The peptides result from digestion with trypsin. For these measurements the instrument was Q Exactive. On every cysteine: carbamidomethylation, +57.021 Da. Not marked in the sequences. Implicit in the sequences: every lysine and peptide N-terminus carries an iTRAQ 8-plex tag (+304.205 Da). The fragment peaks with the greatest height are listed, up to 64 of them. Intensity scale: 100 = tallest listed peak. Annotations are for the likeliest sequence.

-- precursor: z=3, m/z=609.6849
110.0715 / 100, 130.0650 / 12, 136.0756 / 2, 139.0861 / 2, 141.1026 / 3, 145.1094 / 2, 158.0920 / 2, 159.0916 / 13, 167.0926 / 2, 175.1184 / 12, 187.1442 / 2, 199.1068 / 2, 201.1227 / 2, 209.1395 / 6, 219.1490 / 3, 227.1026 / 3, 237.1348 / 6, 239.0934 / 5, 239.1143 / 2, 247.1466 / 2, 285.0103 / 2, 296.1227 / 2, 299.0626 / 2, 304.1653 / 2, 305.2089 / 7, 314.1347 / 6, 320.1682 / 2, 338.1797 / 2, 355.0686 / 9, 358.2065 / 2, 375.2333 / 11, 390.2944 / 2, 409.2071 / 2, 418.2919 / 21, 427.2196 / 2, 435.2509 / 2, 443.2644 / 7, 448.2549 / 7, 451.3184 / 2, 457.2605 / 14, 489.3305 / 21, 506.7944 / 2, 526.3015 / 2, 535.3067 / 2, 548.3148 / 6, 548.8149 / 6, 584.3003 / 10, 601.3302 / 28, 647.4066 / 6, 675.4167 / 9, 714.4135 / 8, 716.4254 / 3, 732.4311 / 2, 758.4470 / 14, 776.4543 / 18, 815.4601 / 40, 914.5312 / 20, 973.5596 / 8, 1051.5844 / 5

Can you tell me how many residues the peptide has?
Peptide length = 13 residues.

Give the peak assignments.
{"y1": 175.1184, "y3": 375.2333, "y5": 601.3302, "y6": 714.4135, "y7": 815.4601, "y8": 914.5312, "y9": 1051.5844, "y9++": 526.3015, "b1": 418.2919, "b2": 489.3305, "b3": 675.4167, "b4": 776.4543, "b5++": 457.2605, "b6++": 506.7944, "y1-NH3": 158.0920, "y3-NH3": 358.2065, "y5-NH3": 584.3003, "b4-H2O": 758.4470, "b5-H2O++": 448.2549, "b7-H2O++": 548.3148, "a1": 390.2944, "a3": 647.4066, "PE-CO internal": 199.1068, "VT internal": 201.1227, "HV-CO internal": 209.1395, "PE internal": 227.1026, "HV internal": 237.1348, "TH internal": 239.1143, "PES-H2O internal": 296.1227, "PES internal": 314.1347, "THV-H2O internal": 320.1682, "THV internal": 338.1797, "IPES internal": 427.2196, "immonium H": 110.0715, "immonium W": 159.0916, "cleaved tag": 305.2089, "b7-H2O++ iso1": 548.8149}

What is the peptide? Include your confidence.
#1 IAWTHVTIPESLR | 99%

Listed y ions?
y1, y3, y5, y6, y7, y8 and y9.

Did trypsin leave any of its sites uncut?
No missed cleavages.

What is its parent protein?
Tollip (I4AY76), residues 131 to 143.